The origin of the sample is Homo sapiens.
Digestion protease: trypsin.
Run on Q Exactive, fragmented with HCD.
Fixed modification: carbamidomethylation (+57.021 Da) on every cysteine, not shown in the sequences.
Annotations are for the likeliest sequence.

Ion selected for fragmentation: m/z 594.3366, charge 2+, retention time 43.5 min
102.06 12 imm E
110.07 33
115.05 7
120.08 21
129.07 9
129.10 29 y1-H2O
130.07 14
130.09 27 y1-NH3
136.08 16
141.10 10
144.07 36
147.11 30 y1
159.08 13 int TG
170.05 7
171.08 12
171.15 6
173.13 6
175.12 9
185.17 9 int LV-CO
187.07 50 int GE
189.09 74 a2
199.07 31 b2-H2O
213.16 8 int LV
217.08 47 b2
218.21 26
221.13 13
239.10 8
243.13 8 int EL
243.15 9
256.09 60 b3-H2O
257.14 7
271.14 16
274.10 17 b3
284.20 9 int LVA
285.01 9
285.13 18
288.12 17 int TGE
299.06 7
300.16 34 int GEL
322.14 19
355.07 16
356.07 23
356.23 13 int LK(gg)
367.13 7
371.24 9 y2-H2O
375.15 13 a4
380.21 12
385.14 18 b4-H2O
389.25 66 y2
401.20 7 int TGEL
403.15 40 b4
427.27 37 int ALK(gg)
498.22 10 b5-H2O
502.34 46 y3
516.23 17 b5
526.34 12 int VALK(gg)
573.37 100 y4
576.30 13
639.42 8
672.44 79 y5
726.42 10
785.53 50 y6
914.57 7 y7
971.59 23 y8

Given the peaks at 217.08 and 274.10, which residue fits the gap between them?
Here the gap is 57.02, a match for glycine (G) with its residue mass of 57.02.

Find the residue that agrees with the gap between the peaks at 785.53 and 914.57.
Spacing 129.04 -> glutamate (E), residue mass 129.04.

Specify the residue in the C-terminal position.
Residue: lysine (K).

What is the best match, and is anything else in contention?
DTGELVALK(gg)K, probability 0.99

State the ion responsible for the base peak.
It is y4 at m/z 573.37: the last 4 residues (ALKK), charge 1+.

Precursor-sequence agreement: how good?
Theoretical m/z = 594.3352, thus error = +2.4 ppm.

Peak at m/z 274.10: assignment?
The peak at m/z 274.10 is assigned to b3, which represents the first 3 residues (DTG), charge 1+.

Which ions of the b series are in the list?
b2, b3, b4 and b5.